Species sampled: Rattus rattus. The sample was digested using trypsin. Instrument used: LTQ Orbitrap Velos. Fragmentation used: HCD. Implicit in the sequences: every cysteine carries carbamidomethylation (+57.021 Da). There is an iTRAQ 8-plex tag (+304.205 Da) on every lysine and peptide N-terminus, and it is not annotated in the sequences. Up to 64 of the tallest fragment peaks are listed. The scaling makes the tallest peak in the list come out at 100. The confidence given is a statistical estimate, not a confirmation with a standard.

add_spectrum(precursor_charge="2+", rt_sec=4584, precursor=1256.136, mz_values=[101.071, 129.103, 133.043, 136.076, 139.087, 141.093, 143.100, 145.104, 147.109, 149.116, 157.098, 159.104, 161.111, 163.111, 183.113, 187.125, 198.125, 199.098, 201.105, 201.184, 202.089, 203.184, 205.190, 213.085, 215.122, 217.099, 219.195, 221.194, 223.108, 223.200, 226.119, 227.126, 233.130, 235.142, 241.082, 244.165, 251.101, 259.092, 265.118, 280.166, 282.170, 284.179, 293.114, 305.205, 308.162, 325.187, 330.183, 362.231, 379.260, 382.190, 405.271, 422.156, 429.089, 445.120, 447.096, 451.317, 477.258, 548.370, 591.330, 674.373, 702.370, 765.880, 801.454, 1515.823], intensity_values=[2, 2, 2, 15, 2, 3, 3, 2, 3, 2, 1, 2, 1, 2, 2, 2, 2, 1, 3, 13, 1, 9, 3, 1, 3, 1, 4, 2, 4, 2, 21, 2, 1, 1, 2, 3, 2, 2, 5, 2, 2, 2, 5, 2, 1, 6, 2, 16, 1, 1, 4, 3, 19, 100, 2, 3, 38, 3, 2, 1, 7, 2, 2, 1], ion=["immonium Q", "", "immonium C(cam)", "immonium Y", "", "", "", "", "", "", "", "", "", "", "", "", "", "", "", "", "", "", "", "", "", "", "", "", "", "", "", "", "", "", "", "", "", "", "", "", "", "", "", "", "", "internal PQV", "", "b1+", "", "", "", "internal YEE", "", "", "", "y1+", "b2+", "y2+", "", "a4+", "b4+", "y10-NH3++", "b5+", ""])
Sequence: GDPQVYEELFSYACPK
Confidence in the match: 0.90
Formula: C100[13C]14H171N25[15N]2O34S | Calculated monoisotopic mass: 2510.2613 Da | Matched intensity: 27% | Bonds covered: 6 of 15 | Measured neutral mass: 2510.257 Da | Order not fixed by the main ion series: P3-Q4, Y6-C14